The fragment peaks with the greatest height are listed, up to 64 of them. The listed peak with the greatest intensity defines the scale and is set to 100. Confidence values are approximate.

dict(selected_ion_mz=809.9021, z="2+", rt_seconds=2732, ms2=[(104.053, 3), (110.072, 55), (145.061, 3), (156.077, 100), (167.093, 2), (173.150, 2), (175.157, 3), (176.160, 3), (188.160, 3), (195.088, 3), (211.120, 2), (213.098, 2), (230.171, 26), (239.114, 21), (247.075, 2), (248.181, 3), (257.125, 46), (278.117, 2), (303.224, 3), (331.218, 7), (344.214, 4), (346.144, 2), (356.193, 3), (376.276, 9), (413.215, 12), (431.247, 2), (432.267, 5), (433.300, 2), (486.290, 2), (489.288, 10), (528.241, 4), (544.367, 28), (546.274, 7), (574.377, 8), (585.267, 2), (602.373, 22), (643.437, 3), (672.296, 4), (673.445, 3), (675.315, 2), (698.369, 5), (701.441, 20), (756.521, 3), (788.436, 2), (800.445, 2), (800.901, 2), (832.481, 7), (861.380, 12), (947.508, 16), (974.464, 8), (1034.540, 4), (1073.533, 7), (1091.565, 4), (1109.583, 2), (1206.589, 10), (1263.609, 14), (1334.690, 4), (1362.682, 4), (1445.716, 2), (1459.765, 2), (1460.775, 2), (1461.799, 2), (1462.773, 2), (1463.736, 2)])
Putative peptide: (+229.16)-TTGIVMDSGDGVTH
Posterior probability: 0.99
Elemental formula: C64[13C]4H112N17[15N]O25S
Monoisotopic mass: 1617.7871 Da
Matched intensity: 76%
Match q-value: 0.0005
Specificity: one end was not made by the enzyme
Stretches of unproven order: none
Fragment assignments: 156.077 y1 +H | 257.125 y2 +T | 356.193 y3 +V | 413.215 y4 +G | 528.241 y5 +D | 585.267 y6 +G | 672.296 y7 +S | 331.218 b1 +(+229.16)-T | 432.267 b2 +T | 489.288 b3 +G | 602.373 b4 +I | 701.441 b5 +V | 832.481 b6 +M | 947.508 b7 +D | 1034.540 b8 +S | 1091.565 b9 +G | 1206.589 b10 +D | 1263.609 b11 +G | 1362.682 b12 +V | 1463.736 b13 +T | 239.114 y2-H2O | 1445.716 b13-H2O | 303.224 a1 | 574.377 a4 | 673.445 a5 | 1334.690 a12 | 800.901 precursor-H2O++ | 145.061 internal SG | 247.075 internal MD | 346.144 internal VMD | 104.053 imm. M | 110.072 imm. H | 230.171 whole tag

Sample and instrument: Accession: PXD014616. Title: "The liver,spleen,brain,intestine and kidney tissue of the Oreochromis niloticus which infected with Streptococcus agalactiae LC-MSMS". The sample is from Oreochromis niloticus niloticus. The sample: fraction: 5. The enzyme used for digestion was trypsin. The spectra come from Q Exactive, and fragmentation was by HCD.